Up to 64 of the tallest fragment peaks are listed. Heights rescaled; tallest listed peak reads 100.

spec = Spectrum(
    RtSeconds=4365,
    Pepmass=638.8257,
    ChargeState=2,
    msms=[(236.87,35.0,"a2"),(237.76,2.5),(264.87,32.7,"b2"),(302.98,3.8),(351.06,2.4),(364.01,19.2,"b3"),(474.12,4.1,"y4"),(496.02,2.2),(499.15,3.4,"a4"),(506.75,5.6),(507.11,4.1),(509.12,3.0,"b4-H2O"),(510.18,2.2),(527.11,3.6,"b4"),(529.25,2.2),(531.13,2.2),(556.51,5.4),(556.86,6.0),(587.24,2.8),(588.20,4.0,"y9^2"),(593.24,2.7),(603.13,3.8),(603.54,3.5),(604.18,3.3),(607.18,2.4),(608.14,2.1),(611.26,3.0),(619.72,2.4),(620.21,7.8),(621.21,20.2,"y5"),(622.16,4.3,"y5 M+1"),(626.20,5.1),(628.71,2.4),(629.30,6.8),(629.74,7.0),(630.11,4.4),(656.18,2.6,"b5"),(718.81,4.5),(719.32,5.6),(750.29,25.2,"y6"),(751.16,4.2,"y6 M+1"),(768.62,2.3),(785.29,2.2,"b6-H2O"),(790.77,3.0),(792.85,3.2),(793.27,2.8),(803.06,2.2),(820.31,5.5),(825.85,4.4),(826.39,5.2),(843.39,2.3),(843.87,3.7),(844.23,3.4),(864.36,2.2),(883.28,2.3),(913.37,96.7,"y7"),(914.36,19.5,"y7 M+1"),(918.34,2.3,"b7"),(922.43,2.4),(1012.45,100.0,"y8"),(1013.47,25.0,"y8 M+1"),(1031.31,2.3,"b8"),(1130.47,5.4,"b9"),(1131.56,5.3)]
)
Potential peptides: {"TYVYEFDLVK": "99%"}
Modified residues: none
Monoisotopic mass: 1275.6387 Da
Error: -1.5 ppm
Bonds covered: 9 of 9
Observed mass: 1275.637 Da
Stretches of unproven order: none

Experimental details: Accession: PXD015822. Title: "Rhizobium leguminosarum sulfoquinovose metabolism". Species: Rhizobium cf. leguminosarum. Sample conditions: material: whole cell lysate; treatment: sulfoquinovose. Protein digestion was performed with trypsin. Run on LTQ Orbitrap Elite, fragmented with CID. Fragment tolerance: 0.5 m/z.